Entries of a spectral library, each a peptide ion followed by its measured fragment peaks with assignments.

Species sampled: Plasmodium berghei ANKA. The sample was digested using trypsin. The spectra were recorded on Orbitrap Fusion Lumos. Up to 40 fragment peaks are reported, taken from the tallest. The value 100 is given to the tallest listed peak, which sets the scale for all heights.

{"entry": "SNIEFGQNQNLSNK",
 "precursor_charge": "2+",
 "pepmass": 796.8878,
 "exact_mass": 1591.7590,
 "mass_to_charge": [162.120, 173.199, 178.227, 202.083, 202.999, 254.549, 270.146, 273.374, 306.449, 315.167, 348.190, 461.274, 575.321, 576.458, 645.564, 651.523, 674.112, 817.419, 942.182, 1002.496, 1149.567, 1220.366, 1278.612],
 "i": [7.5, 7.3, 15.4, 100.0, 7.4, 9.3, 13.6, 9.3, 8.7, 30.2, 20.1, 10.8, 11.9, 11.4, 11.3, 10.0, 9.3, 11.7, 11.4, 47.1, 39.0, 11.3, 23.6],
 "annotation": ["", "", "", "b(2)", "", "", "", "", "", "b(3)", "y(3)", "y(4)", "y(5)", "", "", "", "", "y(7)", "", "y(9)", "y(10)", "", "y(11)"]}
Assignment confidence: almost certain, 99%

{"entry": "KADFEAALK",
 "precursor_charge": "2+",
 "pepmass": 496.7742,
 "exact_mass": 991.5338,
 "mass_to_charge": [98.229, 100.134, 102.056, 109.912, 113.442, 113.935, 115.019, 115.046, 116.083, 116.088, 120.081, 129.103, 136.076, 143.835, 147.113, 151.007, 157.134, 157.313, 167.474, 169.077, 173.585, 184.317, 187.108, 187.146, 255.241, 260.198, 331.236, 334.309, 440.724, 442.741, 488.265, 646.391, 652.338, 731.324, 733.357, 755.916, 755.993, 779.352, 793.415, 864.451],
 "i": [6.5, 6.9, 8.0, 7.3, 7.0, 8.9, 6.4, 8.3, 7.1, 7.6, 20.0, 100.0, 24.2, 8.8, 35.3, 11.4, 9.8, 9.2, 10.8, 8.6, 10.0, 9.4, 9.9, 11.8, 12.5, 15.8, 15.4, 12.1, 16.6, 35.5, 21.4, 15.4, 17.4, 14.6, 15.6, 14.9, 14.3, 12.8, 45.2, 32.9],
 "annotation": ["", "", "imm E", "", "", "", "", "", "", "", "imm F", "y(1)-H2O", "", "", "y(1)", "", "", "", "", "", "", "", "", "", "", "y(2)", "y(3)", "", "", "", "precursor-NH3++", "", "", "", "b(7)", "", "", "", "y(7)", "y(8)"]}
Assignment confidence: almost certain, 99%

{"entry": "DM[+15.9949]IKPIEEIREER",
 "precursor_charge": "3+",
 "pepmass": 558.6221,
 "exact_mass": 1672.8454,
 "mass_to_charge": [149.563, 163.913, 183.876, 201.124, 210.447, 224.518, 253.174, 263.071, 282.287, 304.163, 335.638, 351.700, 461.190, 520.615, 528.265, 537.286, 537.624, 553.282, 585.811, 649.860, 662.829, 674.862, 706.402, 706.904],
 "i": [8.9, 8.3, 9.9, 13.7, 11.1, 10.2, 11.3, 28.9, 11.1, 21.5, 13.1, 21.8, 12.7, 14.1, 10.5, 19.2, 56.8, 16.5, 100.0, 50.7, 11.4, 12.3, 27.7, 40.8],
 "annotation": ["", "", "", "", "", "", "", "b(2)", "", "y(2)", "", "y(5)++", "", "", "", "y(8)++", "", "", "y(9)++", "y(10)++", "", "", "y(11)++", "y(11)++ M+1"]}
Assignment confidence: almost certain, 99%

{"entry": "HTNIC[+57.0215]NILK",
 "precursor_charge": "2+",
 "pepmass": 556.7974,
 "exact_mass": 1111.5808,
 "mass_to_charge": [108.663, 110.071, 116.136, 120.149, 122.220, 128.099, 129.102, 130.086, 131.250, 147.113, 153.054, 163.782, 200.140, 209.107, 210.107, 239.115, 260.198, 337.587, 375.076, 375.100, 402.806, 451.272, 547.795, 548.297, 563.471, 688.520, 735.253, 740.315, 804.191, 806.621, 835.394, 853.402, 874.484, 886.401, 913.685, 975.535, 991.690, 1009.462],
 "i": [15.3, 80.1, 13.6, 17.0, 13.0, 16.0, 34.4, 22.3, 14.7, 35.4, 19.8, 16.5, 73.2, 20.8, 19.3, 27.4, 40.0, 22.1, 26.7, 27.5, 24.7, 28.9, 54.1, 56.0, 22.1, 24.1, 24.6, 47.0, 32.8, 26.1, 30.2, 29.7, 37.7, 100.0, 21.4, 36.4, 26.2, 27.3],
 "annotation": ["", "imm H", "", "", "", "", "y(1)-H2O", "y(1)-NH3", "", "y(1)", "", "", "", "", "", "b(2)", "y(2)", "", "", "", "", "", "precursor-H2O++", "precursor-H2O++ M+1", "", "", "", "b(6)", "", "", "b(7)-H2O", "b(7)", "y(7)", "", "", "y(8)", "", ""]}
Assignment confidence: almost certain, 99%